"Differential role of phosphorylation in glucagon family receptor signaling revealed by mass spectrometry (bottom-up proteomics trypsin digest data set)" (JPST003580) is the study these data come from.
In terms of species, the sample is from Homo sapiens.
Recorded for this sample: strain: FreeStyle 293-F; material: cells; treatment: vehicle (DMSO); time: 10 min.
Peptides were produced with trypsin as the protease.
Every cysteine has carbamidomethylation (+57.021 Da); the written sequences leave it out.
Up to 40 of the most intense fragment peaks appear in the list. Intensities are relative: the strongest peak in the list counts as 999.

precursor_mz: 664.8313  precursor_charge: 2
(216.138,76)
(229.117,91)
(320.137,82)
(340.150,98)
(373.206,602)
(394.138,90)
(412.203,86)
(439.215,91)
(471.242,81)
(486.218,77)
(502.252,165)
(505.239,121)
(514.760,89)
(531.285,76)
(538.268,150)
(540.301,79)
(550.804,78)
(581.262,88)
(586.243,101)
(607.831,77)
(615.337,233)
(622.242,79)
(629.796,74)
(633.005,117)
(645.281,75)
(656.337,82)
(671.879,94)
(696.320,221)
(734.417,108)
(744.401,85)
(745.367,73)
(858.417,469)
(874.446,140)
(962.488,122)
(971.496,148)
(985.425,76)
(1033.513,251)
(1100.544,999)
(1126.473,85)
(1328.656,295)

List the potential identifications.
EVELNELEPEK
Assignment confidence: 99%
Could also be: n/a

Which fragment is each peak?
b(2)+ 229.117
b(3)-H2O+ 340.150
y(3)+ 373.206
b(4)+ 471.242
ELNE internal 486.218
y(4)+ 502.252
y(5)+ 615.337
b(6)-H2O+ 696.320
y(7)+ 858.417
y(8)+ 971.496
y(9)+ 1100.544
precursor+ 1328.656

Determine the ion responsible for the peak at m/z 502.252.
The peak at m/z 502.252 belongs to y(4)+, i.e. the last 4 residues (EPEK), charge 1+.

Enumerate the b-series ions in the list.
b2 and b4.